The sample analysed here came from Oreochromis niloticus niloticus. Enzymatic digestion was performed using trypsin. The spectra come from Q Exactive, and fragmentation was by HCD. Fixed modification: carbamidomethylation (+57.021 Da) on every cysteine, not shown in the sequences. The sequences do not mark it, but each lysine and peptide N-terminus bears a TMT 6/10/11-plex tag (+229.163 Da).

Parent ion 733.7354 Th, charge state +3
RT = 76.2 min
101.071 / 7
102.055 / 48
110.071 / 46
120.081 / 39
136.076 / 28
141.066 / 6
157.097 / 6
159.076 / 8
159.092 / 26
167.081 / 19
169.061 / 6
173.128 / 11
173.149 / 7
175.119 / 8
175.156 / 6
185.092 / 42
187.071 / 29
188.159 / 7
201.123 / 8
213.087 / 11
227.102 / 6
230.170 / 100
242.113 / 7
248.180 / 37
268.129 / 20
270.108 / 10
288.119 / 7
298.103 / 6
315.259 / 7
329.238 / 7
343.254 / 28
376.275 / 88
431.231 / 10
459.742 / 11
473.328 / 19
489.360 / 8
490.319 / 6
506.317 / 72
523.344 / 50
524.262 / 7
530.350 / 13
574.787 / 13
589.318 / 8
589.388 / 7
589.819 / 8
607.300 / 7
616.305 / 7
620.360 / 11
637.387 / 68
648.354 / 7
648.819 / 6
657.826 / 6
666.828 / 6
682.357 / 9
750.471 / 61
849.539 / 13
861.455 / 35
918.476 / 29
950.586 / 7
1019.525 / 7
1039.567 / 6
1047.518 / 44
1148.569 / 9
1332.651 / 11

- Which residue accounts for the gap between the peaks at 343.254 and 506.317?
  A residue mass of 163.063, that of tyrosine (Y), matches the observed gap of 163.063.

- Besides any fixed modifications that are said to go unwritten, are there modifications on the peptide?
  No, there is none to report.

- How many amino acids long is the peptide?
  The peptide is 15 residues long.

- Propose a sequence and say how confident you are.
  LYPEEGETTTVLNFK - 99%

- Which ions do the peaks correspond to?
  [(376.275, "y1"), (523.344, "y2"), (637.387, "y3"), (750.471, "y4"), (849.539, "y5"), (950.586, "y6"), (343.254, "b1"), (506.317, "b2"), (861.455, "b5"), (918.476, "b6"), (1047.518, "b7"), (1148.569, "b8"), (620.360, "y3-17"), (1332.651, "b10-18"), (315.259, "a1"), (1019.525, "a7"), (159.076, "int EG-28"), (169.061, "int EG-18"), (173.128, "int TV-28"), (187.071, "int EG"), (201.123, "int TV"), (227.102, "int PE"), (270.108, "int GET-18"), (288.119, "int GET"), (102.055, "immonium E"), (120.081, "immonium F"), (136.076, "immonium Y"), (230.170, "cleaved tag")]

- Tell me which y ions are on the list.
  y1, y2, y3, y4, y5 and y6.